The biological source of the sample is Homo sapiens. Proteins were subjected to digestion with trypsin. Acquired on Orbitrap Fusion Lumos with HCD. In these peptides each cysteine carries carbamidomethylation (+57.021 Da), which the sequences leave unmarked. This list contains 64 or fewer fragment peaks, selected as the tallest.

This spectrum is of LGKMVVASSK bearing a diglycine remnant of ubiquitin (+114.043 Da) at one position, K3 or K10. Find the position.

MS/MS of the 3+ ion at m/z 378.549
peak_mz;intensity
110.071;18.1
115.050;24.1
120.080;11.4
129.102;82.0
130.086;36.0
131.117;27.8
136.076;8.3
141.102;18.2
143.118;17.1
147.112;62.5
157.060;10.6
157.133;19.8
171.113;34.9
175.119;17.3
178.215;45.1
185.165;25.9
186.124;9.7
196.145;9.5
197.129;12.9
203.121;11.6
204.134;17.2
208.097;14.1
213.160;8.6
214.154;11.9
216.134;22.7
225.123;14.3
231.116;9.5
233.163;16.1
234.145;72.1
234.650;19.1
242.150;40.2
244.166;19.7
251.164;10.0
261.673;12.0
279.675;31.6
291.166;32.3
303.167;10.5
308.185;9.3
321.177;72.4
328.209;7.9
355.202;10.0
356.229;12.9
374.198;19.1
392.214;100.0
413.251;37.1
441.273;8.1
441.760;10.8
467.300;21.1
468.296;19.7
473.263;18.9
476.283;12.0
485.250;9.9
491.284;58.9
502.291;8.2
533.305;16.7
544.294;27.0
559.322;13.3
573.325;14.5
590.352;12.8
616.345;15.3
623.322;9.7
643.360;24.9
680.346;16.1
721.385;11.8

Fits K3, not K10: y2 at 234.145, y3 at 321.177 and y4 at 392.214. LGK[+114.0429]MVVASSK, modified at K3.

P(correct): 99%
Ions assigned:
y1-H2O 129.102
y1-NH3 130.086
a2 143.118
y1 147.112
b2 171.113
MV-CO internal 203.121
y2-H2O 216.134
MV internal 231.116
y2 234.145
y3-H2O 303.167
y3 321.177
y4 392.214
b3 413.251
y5 491.284
b4 544.294
y6-NH3 573.325
y6 590.352
b5 643.360
y7 721.385